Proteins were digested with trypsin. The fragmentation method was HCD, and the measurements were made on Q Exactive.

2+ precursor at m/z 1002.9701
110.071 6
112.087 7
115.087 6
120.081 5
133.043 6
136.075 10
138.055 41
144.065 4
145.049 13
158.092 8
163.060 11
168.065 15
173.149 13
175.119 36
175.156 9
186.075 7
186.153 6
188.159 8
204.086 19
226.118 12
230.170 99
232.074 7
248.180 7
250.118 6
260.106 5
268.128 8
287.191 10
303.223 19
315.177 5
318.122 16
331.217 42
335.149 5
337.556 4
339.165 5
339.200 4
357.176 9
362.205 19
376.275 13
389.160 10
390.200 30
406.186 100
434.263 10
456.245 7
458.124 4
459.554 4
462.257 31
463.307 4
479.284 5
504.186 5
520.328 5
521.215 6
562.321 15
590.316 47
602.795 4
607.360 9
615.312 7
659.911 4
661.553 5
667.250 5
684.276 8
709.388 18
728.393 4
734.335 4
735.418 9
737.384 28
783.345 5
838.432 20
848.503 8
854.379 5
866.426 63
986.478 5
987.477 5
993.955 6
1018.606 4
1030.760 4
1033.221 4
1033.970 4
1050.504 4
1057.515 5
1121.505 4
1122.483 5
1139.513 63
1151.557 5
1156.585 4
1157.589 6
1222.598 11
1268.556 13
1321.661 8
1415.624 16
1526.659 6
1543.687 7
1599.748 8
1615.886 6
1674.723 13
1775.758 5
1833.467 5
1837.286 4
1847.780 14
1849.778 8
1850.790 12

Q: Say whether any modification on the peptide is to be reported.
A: Reportable modification: yes; a TMT 6/10/11-plex tag on the N-terminus and carbamidomethylation on C14.

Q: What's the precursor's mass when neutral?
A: The calculation (m/z − 1.00728) × 2 returns 2003.926 Da.

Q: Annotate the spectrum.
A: 112.087 (immonium R-NH3), 120.081 (immonium F), 133.043 (immonium C(cam)), 136.075 (immonium Y), 158.092 (y1-NH3), 175.119 (y1), 230.170 (whole tag), 232.074 (internal AC[Carbamidomethyl]), 260.106 (internal MQ), 303.223 (a1), 318.122 (y2-NH3), 331.217 (b1), 335.149 (y2), 357.176 (internal PSTA), 389.160 (y3-NH3), 406.186 (y3), 434.263 (a2), 456.245 (internal PSTAV), 462.257 (b2), 504.186 (y4-NH3), 521.215 (y4), 562.321 (a3), 590.316 (b3), 667.250 (y5-NH3), 684.276 (y5), 709.388 (a4), 737.384 (b4), 783.345 (y6), 838.432 (a5), 854.379 (y7), 866.426 (b5), 993.955 (precursor-H2O++), 1050.504 (b7), 1121.505 (y10-H2O), 1122.483 (y10-NH3), 1139.513 (y10), 1151.557 (b8), 1222.598 (b9), 1268.556 (y11), 1321.661 (b10), 1415.624 (y12), 1526.659 (y13-NH3), 1543.687 (y13), 1599.748 (b12), 1674.723 (y14)

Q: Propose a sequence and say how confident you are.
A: [TMT6plex]-TMQFEPSTAVYDAC[Carbamidomethyl]R, 0.99

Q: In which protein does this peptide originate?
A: Talin-2 (Tln2, Q71LX4), residues 18 to 32.

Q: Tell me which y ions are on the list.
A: y1, y2, y3, y4, y5, y6, y7, y10, y11, y12, y13 and y14.

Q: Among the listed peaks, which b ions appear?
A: b1, b2, b3, b4, b5, b7, b8, b9, b10 and b12.

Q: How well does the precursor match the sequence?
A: The theoretical value, m/z 1002.9715, yields a relative error of -1.4 ppm.